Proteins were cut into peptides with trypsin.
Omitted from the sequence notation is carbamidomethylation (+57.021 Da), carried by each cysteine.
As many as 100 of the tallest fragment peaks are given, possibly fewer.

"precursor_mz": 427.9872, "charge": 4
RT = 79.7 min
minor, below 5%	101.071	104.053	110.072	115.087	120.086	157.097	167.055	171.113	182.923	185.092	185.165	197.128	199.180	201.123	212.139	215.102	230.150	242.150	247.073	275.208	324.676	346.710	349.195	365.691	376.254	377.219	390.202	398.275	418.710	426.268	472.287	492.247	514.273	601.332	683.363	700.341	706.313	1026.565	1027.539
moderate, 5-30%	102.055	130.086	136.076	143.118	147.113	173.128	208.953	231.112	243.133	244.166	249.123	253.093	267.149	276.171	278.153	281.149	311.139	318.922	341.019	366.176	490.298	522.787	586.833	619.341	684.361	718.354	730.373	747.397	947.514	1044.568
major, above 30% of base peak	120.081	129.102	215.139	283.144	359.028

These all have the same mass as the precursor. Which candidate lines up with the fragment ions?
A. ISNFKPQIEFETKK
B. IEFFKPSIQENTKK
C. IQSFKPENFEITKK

The answer is IEFFKPSIQENTKK, option B.

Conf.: 99%
Peaks accounted for: y1 at 147.113 | y2 at 275.208 | y3 at 376.254 | y4 at 490.298 | y5 at 619.341 | y6 at 747.397 | y8 at 947.514 | y9 at 1044.568 | y9²⁺ at 522.787 | y10²⁺ at 586.833 | b2 at 243.133 | b3 at 390.202 | y1-H2O at 129.102 | y1-NH3 at 130.086 | y4-H2O at 472.287 | y5-H2O at 601.332 | y6-NH3 at 730.373 | y6-NH3²⁺ at 365.691 | y9-H2O at 1026.565 | y9-NH3 at 1027.539 | y9-NH3²⁺ at 514.273 | b5-NH3²⁺ at 324.676 | a2 at 215.139 | int. KPSI at 426.268 | immonium Q at 101.071 | immonium E at 102.055 | immonium F at 120.081